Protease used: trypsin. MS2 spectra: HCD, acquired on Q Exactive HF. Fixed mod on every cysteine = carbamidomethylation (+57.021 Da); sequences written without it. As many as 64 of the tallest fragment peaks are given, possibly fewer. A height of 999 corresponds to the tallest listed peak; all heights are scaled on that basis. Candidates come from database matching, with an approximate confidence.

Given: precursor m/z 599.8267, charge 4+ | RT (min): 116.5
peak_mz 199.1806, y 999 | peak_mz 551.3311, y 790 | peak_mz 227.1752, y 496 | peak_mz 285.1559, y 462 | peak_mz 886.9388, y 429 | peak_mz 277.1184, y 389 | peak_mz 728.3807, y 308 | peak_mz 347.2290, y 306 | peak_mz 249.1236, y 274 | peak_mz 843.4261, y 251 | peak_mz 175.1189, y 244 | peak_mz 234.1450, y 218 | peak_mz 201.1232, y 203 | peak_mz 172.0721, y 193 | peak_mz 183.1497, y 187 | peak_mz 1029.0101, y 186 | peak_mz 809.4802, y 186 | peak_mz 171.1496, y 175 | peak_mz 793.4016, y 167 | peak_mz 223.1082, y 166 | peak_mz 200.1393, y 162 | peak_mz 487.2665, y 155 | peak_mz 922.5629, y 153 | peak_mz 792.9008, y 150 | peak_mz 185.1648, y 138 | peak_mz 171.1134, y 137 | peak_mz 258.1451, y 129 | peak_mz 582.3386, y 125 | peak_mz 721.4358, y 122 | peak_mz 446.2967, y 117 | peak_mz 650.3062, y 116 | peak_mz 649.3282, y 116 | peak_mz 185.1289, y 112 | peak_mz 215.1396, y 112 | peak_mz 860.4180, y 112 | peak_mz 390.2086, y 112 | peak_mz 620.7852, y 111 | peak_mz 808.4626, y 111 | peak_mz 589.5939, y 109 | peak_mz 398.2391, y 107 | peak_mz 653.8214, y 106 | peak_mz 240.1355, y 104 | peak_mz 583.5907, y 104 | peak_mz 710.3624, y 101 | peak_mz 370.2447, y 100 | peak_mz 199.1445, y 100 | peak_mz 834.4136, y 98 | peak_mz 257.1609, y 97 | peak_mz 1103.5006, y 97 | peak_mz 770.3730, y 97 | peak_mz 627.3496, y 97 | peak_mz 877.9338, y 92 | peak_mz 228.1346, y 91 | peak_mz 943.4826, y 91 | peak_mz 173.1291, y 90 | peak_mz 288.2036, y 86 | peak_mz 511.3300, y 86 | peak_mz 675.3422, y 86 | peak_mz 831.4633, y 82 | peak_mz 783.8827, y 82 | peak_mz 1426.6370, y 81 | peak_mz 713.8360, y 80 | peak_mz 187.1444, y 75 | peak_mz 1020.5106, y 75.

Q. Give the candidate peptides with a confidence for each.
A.
#1 LIIGNLSTESDANRIESHVLSK	firm

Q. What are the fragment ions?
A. a2 199.1806, b2 227.1752, int IGN 285.1559, y16 2+ 886.9388, y13 2+ 728.3807, y3 347.2290, y15 2+ 843.4261, y2 234.1450, y19 2+ 1029.0101, y14 2+ 13C 793.4016, y14 2+ 792.9008, y4 446.2967, y4-NH3 2+ 215.1396, int IIGN 398.2391, y15-H2O 2+ 834.4136, y11 2+ 627.3496, y16-H2O 2+ 877.9338, y17 2+ 943.4826, y19-NH3 2+ 1020.5106

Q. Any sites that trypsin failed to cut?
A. Yes; the enzyme missed 1, after R14.